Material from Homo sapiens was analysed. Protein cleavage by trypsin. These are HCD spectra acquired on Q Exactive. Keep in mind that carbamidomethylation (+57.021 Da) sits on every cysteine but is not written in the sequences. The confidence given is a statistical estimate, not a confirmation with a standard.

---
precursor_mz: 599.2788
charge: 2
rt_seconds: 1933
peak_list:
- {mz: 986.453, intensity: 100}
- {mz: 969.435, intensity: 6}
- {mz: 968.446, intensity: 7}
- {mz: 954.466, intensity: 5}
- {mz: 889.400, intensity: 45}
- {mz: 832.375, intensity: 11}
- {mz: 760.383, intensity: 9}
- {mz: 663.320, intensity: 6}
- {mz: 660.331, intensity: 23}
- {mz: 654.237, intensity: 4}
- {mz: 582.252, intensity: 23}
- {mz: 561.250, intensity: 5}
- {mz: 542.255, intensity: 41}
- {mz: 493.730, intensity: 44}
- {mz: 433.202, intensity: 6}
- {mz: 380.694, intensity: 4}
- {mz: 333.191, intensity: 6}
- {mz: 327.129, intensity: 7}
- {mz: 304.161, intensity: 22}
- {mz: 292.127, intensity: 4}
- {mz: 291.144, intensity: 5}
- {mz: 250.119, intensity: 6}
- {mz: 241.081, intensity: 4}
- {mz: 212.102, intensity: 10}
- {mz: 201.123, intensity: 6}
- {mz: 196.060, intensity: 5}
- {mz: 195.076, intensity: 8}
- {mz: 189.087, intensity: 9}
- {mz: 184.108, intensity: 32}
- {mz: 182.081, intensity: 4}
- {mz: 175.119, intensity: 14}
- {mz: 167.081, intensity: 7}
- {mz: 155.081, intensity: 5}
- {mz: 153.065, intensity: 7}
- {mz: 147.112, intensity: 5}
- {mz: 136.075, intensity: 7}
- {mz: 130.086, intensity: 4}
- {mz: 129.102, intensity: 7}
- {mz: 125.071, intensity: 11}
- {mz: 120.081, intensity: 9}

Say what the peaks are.
175.119	y1
304.161	y2
433.202	y3
660.331	y5
832.375	y7
889.400	y8
986.453	y9
493.730	y9 2+
542.255	y10 2+
212.102	b2
968.446	y9-H2O
195.076	b2-NH3
291.144	b3-H2O
292.127	b3-NH3
184.108	a2
155.081	PG internal
327.129	PGGD internal

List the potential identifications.
NPPGGDNLEER
Assignment confidence: firm, 99%

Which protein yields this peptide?
Cell cycle control protein 50A (TMEM30A, Q9NV96), residues 216 to 226.

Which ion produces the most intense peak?
At m/z 986.453 the ion is y9, which denotes the last 9 residues (PGGDNLEER), charge 1+.

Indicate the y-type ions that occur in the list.
y1, y2, y3, y5, y7, y8, y9 and y10.

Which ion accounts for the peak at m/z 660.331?
m/z 660.331 is y5: the last 5 residues (NLEER), charge 1+.